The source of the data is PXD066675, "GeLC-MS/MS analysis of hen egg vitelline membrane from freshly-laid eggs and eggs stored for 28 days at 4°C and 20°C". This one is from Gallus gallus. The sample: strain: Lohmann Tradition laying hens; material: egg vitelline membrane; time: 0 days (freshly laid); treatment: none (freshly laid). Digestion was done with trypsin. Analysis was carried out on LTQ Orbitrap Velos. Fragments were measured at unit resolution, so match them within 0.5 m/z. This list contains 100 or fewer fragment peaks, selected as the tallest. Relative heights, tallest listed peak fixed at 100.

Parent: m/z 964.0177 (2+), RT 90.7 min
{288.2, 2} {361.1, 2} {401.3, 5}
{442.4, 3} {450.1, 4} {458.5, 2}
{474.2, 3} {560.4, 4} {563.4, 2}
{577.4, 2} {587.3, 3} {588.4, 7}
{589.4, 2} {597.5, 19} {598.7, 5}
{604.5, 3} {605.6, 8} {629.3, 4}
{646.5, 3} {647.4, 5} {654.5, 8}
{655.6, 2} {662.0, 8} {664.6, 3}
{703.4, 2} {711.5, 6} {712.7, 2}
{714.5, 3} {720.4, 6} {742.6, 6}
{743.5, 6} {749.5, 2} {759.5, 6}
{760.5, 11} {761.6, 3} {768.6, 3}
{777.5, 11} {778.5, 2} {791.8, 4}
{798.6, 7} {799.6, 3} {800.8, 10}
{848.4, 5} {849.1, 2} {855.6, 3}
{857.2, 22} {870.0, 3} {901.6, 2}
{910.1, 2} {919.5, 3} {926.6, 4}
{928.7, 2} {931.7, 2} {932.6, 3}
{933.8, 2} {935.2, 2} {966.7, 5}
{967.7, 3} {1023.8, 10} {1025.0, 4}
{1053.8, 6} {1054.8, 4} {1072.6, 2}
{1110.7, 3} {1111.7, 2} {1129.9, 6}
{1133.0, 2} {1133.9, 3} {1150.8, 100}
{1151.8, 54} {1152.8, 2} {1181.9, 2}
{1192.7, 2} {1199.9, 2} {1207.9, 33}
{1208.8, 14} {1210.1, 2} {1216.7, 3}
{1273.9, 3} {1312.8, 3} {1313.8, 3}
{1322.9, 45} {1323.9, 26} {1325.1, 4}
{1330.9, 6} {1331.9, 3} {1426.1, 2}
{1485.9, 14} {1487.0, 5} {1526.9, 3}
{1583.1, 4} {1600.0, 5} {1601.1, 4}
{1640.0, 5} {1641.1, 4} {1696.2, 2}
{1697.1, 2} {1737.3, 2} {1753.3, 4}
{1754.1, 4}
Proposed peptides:
1. TLINYD[+57.0215]PSPASNPVIIR | more likely than not
Measured neutral mass: 1926.021 Da
Ion assignments:
* 401.3 = y3
* 442.4 = b4
* 577.4 = a5
* 588.4 = b5-NH3
* 589.4 = b5-NH3 iso1
* 597.5 = y5
* 605.6 = b5
* 662.0 = y12++
* 711.5 = y6
* 712.7 = y6 iso1
* 749.5 = a6
* 759.5 = b6-H2O
* 760.5 = b6-NH3
* 761.6 = b6-NH3 iso1
* 777.5 = b6
* 778.5 = b6 iso1
* 798.6 = y7
* 799.6 = y7 iso1
* 800.8 = y14++
* 857.2 = y15++
* 966.7 = y9
* 967.7 = y9 iso1
* 1053.8 = y10
* 1054.8 = y10 iso1
* 1111.7 = b10-H2O
* 1133.9 = y11-NH3
* 1150.8 = y11
* 1151.8 = y11 iso1
* 1216.7 = b11
* 1312.8 = b12-H2O
* 1322.9 = y12
* 1323.9 = y12 iso1
* 1485.9 = y13
* 1487.0 = y13 iso1
* 1526.9 = b14
* 1600.0 = y14
* 1601.1 = y14 iso1
* 1640.0 = b15
* 1641.1 = b15 iso1